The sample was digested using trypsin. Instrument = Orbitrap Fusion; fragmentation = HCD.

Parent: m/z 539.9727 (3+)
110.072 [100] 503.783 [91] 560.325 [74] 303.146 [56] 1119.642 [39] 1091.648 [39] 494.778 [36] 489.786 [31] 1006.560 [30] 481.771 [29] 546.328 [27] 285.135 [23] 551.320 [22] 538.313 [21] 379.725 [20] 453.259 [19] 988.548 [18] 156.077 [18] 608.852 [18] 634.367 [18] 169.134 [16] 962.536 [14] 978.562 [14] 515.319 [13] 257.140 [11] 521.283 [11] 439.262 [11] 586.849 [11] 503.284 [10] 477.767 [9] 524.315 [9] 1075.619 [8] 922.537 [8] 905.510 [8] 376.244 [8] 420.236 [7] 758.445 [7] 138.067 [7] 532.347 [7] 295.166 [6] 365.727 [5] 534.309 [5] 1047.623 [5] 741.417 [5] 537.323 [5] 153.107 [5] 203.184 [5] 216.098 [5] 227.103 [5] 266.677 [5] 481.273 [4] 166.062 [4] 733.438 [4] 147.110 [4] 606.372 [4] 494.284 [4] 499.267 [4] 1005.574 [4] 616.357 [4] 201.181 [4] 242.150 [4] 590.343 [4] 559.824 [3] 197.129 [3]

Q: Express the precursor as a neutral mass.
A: It is 1616.896 Da, since (m/z − 1.00728) × 3 gives that value.

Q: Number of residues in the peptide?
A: Residue count: 11.

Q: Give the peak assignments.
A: immonium H 110.072 | internal-PV-CO 169.134 | internal-PV 197.129 | internal-PE 227.103 | b2++ 266.677 | y2-H2O 285.135 | y2 303.146 | b1 376.244 | b4++ 379.725 | b5++ 453.259 | b6-H2O++ 494.778 | y4 499.267 | b6++ 503.783 | b2-NH3 515.319 | b2 532.347 | b7-H2O++ 551.320 | b7++ 560.325 | b8++ 608.852 | b4-NH3 741.417 | b4 758.445 | b5 905.510 | a6 978.562 | b6-H2O 988.548 | b6 1006.560 | a7 1091.648 | b7 1119.642

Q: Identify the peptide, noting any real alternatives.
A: (+304.21)-ARPEFTLPVHF
Assignment confidence: firm

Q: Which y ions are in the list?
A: y2 and y4.

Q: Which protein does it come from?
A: Glycogen phosphorylase, muscle form (PYGM, P00489, Oryctolagus cuniculus), residues 193 to 203; it is shared, with other genes numbering 11.